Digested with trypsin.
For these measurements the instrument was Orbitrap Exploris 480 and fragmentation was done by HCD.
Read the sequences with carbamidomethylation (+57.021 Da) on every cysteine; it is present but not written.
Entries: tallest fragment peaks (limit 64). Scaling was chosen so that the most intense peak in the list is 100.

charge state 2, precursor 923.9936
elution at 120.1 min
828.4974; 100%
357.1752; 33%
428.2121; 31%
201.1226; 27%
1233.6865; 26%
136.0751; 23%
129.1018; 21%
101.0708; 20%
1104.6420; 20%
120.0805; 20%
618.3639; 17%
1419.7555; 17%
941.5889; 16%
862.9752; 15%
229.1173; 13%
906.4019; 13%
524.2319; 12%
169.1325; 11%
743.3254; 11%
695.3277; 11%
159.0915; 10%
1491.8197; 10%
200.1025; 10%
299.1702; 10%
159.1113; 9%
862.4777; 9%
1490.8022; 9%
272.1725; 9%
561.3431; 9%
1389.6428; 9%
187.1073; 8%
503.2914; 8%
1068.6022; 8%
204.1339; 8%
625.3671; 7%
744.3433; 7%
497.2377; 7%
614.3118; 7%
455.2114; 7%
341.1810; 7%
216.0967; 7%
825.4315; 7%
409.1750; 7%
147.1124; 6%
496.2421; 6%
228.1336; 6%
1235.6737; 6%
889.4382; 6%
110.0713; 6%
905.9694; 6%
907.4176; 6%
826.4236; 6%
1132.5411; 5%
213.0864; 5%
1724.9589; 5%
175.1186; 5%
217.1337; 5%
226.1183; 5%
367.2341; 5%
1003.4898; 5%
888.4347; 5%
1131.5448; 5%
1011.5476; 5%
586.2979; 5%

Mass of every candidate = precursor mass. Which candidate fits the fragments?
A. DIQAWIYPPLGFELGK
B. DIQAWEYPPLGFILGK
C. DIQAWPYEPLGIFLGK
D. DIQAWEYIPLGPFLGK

DIQAWEYIPLGPFLGK, candidate D. b and y ion matches: 8 for A, 12 for B, 8 for C and 15 for D.

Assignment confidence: confident
Explained peaks:
147.1124 → y1 +K
204.1339 → y2 +G
561.3431 → y5 +PFL
618.3639 → y6 +G
828.4974 → y8 +PL
941.5889 → y9 +I
1104.6420 → y10 +Y
1233.6865 → y11 +E
1419.7555 → y12 +W
1490.8022 → y13 +A
229.1173 → b2 +DI
357.1752 → b3 +Q
428.2121 → b4 +A
743.3254 → b6 +WE
906.4019 → b7 +Y
129.1018 → y1-H2O
187.1073 → y2-NH3
201.1226 → a2
200.1025 → int(QA)
625.3671 → int(PLGPFL)
101.0708 → imm. Q
120.0805 → imm. F
136.0751 → imm. Y
159.0915 → imm. W